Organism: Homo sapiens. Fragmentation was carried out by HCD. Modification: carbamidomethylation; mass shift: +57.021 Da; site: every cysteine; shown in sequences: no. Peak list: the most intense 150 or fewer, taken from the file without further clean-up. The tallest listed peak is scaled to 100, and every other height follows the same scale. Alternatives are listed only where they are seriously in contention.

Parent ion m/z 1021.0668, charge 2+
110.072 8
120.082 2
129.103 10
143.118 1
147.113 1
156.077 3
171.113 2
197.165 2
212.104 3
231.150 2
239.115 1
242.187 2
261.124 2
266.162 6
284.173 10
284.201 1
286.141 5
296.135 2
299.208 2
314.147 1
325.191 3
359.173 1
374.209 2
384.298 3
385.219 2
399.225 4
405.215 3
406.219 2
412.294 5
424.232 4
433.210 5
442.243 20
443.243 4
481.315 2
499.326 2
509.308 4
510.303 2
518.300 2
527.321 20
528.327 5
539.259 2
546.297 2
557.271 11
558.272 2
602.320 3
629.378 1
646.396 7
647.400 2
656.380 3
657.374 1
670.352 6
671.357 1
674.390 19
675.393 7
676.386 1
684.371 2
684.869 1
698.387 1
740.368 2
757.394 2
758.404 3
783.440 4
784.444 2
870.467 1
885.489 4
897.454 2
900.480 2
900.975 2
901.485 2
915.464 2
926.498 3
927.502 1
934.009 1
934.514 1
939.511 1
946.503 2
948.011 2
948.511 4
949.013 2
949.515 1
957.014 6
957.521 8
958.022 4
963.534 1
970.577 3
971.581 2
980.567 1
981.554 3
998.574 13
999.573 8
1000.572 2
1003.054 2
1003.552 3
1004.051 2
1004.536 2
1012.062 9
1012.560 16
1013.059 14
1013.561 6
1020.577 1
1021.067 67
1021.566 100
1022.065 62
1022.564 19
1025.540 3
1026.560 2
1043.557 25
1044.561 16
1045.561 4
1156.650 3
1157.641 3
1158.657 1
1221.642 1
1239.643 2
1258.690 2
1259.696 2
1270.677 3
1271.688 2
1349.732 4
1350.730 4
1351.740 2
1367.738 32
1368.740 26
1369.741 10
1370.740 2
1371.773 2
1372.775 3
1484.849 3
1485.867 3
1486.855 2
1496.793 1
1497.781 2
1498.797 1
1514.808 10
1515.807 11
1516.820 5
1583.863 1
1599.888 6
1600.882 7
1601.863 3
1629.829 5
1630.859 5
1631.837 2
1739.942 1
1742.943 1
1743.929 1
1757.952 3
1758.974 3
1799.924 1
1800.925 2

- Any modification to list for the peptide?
  No reportable modification.

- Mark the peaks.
  prec 2+ 13C: 1021.566
prec 2+: 1021.067
prec 2+ 13C2: 1022.065
y12: 1367.738
y12 13C: 1368.740
y9: 1043.557
b5: 527.321
y4: 442.243
prec 2+ 13C3: 1022.564
b6: 674.390
y9 13C: 1044.561
prec-NH3 2+: 1012.560
prec-NH3 2+ 13C: 1013.059
b9: 998.574
y13 13C: 1515.807
y5: 557.271
y2: 284.173
y13: 1514.808
y1-H2O: 129.103
y12 13C2: 1369.741
prec-H2O 2+: 1012.062
b9 13C: 999.573
immonium H: 110.072
y17 2+ 13C: 957.521
b6 13C: 675.393
b14 13C: 1600.882
a6: 646.396
prec-NH3 2+ 13C2: 1013.561
b14: 1599.888
y2-H2O: 266.162
y17 2+: 957.014
y6: 670.352
b5 13C: 528.327
GLD internal: 286.141
GLDF internal: 433.210
y14: 1629.829
y13 13C2: 1516.820
b4: 412.294
y12-H2O 13C: 1350.730
y4 13C: 443.243
b5-H2O: 509.308
y17-NH3 2+: 948.511
y4-H2O: 424.232
y7: 783.440
LGLD internal: 399.225
y17 2+ 13C2: 958.022
y9 13C2: 1045.561
b8: 885.489
y12-H2O: 1349.732
a4: 384.298
y9-H2O: 1025.540
b6-H2O: 656.380
b13: 1484.849
b12 13C: 1372.775
PNL internal: 325.191
b9-NH3: 981.554
y10: 1156.650
PN internal: 212.104
a9: 970.577
y11: 1270.677
b16: 1757.952
PYLID internal: 602.320
y17-NH3 2+ 13C: 949.013
y5 13C: 558.272
a6 13C: 647.400
b12: 1371.773
LPY internal: 374.209
y12 2+: 684.371
y3: 385.219
y13-NH3: 1497.781
y11 13C: 1271.688
b17 2+: 948.011
y16 2+: 900.480
a5: 499.326
b11 13C: 1259.696
GTH internal: 296.135
y5-H2O: 539.259
b2: 242.187
y8: 946.503
y16 2+ 13C: 900.975
y12-H2O 13C2: 1351.740
immonium F: 120.082
LG internal: 171.113
y7 13C: 784.444
PY internal: 261.124
b9 13C2: 1000.572
b3: 299.208
b11: 1258.690
y16 13C: 1800.925
a9 13C: 971.581
y12 13C3: 1370.740
y17-NH3 2+ 13C2: 949.515
b9-H2O: 980.567
y1: 147.113
y16: 1799.924
y12 2+ 13C: 684.869
y13-H2O: 1496.793
FPN internal: 359.173
b16-H2O: 1739.942
LG-CO internal: 143.118
TH internal: 239.115
PNLPYL internal: 698.387
y6 13C: 671.357
b16-H2O 2+: 870.467
y13-NH3 13C: 1498.797

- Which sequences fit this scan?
  1) KLGLDFPNLPYLIDGTHK: near certain, 99%

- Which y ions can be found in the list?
  y1, y2, y3, y4, y5, y6, y7, y8, y9, y10, y11, y12, y13, y14, y16 and y17.

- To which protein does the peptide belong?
  Glutathione S-transferase Mu 2 (GSTM2, P28161), residues 52 to 69.

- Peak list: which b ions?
  b2, b3, b4, b5, b6, b8, b9, b11, b12, b13, b14, b16 and b17.

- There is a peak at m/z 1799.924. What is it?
  m/z 1799.924 is assigned as y16, that is, the last 16 residues (GLDFPNLPYLIDGTHK), charge 1+.